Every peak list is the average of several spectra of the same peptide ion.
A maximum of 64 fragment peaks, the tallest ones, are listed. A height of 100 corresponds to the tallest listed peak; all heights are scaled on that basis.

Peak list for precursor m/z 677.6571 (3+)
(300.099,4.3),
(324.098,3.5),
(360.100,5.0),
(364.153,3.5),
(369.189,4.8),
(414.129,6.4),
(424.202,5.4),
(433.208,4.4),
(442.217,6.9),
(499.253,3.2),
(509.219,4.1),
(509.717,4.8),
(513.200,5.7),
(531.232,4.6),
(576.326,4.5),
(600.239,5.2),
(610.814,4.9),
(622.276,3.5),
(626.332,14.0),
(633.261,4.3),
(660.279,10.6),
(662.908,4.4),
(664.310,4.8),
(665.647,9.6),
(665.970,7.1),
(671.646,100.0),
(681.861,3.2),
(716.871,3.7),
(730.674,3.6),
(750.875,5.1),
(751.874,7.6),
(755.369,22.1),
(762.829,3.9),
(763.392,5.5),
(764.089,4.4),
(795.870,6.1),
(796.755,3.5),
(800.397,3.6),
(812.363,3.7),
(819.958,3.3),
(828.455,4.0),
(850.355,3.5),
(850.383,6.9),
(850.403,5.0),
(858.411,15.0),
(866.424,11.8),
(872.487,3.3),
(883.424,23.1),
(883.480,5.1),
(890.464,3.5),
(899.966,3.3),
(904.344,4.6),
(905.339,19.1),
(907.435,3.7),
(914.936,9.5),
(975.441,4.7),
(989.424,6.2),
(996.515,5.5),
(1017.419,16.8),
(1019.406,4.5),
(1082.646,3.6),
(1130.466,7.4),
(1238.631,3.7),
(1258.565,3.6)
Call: W(+15.99)NDVFDELIQEHVQSR
Certainty: 99%
Share of listed intensity explained: 58%
Taxon: Zea mays
Order taken from the database: N2-D3, F5-D6, E7-L8, H12-R16
What each peak is: {"b2-NH3": 300.099, "y6-H2O(2+)": 369.189, "b3-H2O": 414.129, "y7-H2O(2+)": 433.208, "y7(2+)": 442.217, "b4-H2O": 513.200, "y10-H2O(2+)": 610.814, "y5": 626.332, "b5-H2O": 660.279, "prec-H2O(3+)": 671.646, "y12(2+)": 750.875, "y6": 755.369, "b12-H2O(2+)": 762.829, "y13(2+)": 800.397, "b13-H2O(2+)": 812.363, "y7": 883.424, "b7-H2O": 904.344, "b7-NH3": 905.339, "y15(2+)": 914.936, "y8": 996.515, "b8-H2O": 1017.419, "y10": 1238.631, "b10-H2O": 1258.565}

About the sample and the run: The sample comes from Zea mays. The experiment used CID for fragmentation.